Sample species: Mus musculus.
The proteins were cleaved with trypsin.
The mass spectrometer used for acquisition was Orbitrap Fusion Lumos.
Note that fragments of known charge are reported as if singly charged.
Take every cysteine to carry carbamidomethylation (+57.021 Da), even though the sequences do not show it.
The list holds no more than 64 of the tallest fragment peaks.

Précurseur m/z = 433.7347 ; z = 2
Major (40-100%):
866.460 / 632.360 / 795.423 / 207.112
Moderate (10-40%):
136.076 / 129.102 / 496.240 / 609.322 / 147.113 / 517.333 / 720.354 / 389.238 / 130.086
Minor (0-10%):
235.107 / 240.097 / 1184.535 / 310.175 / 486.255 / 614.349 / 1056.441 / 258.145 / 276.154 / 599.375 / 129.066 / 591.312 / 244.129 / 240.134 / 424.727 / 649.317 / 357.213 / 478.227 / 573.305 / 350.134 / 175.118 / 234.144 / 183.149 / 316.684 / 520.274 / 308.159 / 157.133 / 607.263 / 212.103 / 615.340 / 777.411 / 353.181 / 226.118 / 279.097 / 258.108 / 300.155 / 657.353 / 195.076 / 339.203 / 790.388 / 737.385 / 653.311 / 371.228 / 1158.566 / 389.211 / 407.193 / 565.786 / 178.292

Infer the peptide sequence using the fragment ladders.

In neutral form, the 2+ precursor at m/z 433.7347 has a mass of 865.455 Da.

For the y series, read from the C-terminus and start from water plus a proton (19.018):
y1 147.113: +128.095 = K
y2 276.154: +129.041 = E
y3 389.238: +113.084 = L/I
y4 517.333: +128.095 = K
y5 632.360: +115.027 = D
y6 795.423: +163.063 = Y
Step from the last y ion to MH+: 71.04 = A

b ladder from the N-terminus, baseline proton = 1.007:
b2 235.107: +234.100 = a gap, perhaps A + Y, or F + S, or H + P
b3 350.134: +115.027 = D
b4 478.227: +128.093 = K
b5 591.312: +113.085 = L/I
b6 720.354: +129.042 = E
End of the b ladder to MH+ - H2O: 128.10 = K

The matched peptide is AYDKLEK, calculated mass 865.455 Da. Caveat: nothing in these steps tells L from I.

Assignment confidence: 99%
Assigned peaks: 129.102 y1-H2O; 130.086 y1-NH3; 136.076 imm(Y); 147.113 y1; 207.112 a2; 235.107 b2; 244.129 int(DK); 258.145 y2-H2O; 276.154 y2; 279.097 int(YD); 316.684 y5^2; 350.134 b3; 357.213 int(DKL); 371.228 y3-H2O; 389.211 y6-H2O^2; 389.238 y3; 407.193 int(YDK); 424.727 prec-H2O^2; 478.227 b4; 486.255 int(DKLE); 517.333 y4; 520.274 int(YDKL); 573.305 b5-H2O; 591.312 b5; 614.349 y5-H2O; 632.360 y5; 720.354 b6; 777.411 y6-H2O; 795.423 y6; 866.460 prec